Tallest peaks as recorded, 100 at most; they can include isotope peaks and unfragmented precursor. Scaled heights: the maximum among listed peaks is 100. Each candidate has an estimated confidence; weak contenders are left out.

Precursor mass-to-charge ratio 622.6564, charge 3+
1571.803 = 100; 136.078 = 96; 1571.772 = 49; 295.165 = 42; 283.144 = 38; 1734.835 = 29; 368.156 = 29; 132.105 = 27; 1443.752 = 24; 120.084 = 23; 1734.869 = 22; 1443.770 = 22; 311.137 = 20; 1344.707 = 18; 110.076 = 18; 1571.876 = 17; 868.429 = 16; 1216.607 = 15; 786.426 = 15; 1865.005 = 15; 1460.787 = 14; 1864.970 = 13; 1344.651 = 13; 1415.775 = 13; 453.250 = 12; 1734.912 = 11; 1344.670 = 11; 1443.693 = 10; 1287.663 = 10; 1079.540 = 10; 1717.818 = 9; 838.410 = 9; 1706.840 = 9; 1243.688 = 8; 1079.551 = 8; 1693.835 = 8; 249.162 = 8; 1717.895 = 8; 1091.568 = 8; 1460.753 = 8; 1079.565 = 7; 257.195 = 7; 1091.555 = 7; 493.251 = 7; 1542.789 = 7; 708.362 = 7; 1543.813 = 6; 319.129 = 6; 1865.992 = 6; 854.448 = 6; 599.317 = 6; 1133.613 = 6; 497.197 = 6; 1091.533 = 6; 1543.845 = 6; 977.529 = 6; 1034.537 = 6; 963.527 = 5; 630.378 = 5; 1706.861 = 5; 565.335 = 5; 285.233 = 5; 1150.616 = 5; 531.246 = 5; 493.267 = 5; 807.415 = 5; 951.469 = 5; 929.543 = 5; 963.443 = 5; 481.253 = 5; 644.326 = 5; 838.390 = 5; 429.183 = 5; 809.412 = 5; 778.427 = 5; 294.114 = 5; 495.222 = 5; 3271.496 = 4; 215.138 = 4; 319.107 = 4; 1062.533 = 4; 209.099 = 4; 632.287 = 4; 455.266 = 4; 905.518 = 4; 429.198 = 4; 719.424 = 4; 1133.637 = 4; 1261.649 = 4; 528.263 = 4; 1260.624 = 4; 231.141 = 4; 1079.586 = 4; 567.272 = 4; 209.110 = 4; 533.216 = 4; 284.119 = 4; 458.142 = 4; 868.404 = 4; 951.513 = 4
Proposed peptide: FYGIKNDIQHAGVQYI
Assignment confidence: 99%
Modifications: none
Chemical formula: C87H128N22O24
Calculated monoisotopic mass: 1864.9472 Da
Intensity explained: 41%
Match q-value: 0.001
Source protein: Lysosomal alpha-mannosidase (MAN2B1, O00754)
Location: 85-100
Protein's organism: Homo sapiens
Stretches of unproven order: F1-Y2, K5-D7, I8-Q9
Peak labels:
295.165	y2
778.427	y14^2
311.137	b2
368.156	b3
481.253	b4
838.410	b7
1079.551	b9
1216.607	b10
1287.663	b11
644.326	b11^2
1344.670	b12
1443.752	b13
1571.803	b14
1734.869	b15
1062.533	b9-NH3
1717.818	b15-NH3
283.144	a2
453.250	a4
1706.861	a15
136.078	imm Y

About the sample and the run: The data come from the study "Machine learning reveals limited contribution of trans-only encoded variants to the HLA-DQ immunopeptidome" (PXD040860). Origin (species): Homo sapiens. The sample: run type: fraction series; strain: IHW09072; material: HLA-homozygous B lymphoblastoid cells; medium: RPMI with 15% fetal bovine serum and sodium pyruvate; extract: HLA-DQ-bound peptides (SPVL3 antibody affinity eluate); fraction: RP-HPLC fraction 23. Digestion protocol: none (no protease). Mass spectrometer used: TripleTOF 5600.